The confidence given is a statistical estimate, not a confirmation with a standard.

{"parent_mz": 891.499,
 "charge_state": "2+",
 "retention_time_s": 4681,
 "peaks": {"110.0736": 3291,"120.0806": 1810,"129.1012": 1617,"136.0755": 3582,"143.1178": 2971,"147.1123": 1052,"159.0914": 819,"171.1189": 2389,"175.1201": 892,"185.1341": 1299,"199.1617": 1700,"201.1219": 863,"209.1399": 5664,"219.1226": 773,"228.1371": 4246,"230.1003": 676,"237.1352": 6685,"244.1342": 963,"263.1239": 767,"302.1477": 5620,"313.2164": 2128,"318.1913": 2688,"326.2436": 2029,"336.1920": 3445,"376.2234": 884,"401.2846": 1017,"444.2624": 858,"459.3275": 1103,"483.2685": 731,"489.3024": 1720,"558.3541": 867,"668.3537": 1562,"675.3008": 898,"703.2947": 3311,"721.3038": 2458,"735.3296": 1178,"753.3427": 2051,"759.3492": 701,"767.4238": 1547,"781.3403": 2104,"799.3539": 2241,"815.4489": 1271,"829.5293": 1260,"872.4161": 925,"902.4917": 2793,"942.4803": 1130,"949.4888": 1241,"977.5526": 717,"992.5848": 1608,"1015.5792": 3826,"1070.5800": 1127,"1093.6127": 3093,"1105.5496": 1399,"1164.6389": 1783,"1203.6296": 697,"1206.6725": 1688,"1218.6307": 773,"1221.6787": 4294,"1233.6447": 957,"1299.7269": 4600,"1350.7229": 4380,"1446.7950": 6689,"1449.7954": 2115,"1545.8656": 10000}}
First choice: HVVFGQVISGLEDLIR, near certain, 99%
Modified residues: none | Molecular formula: C81H132N22O23 | Neutral mass: 1780.983 Da
Labelled peaks:
1545.87: y14
1446.80: y13
237.14: b2
209.14: a2
1299.73: y12
1015.58: y9
110.07: Imm-H
902.49: y8
318.19: b3-H2O
120.08: Imm-F
668.35: b6
767.42: b7
815.45: y7
401.28: y3
175.12: y1
219.12: b2-H2O
483.27: b4

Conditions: Digestion enzyme: trypsin.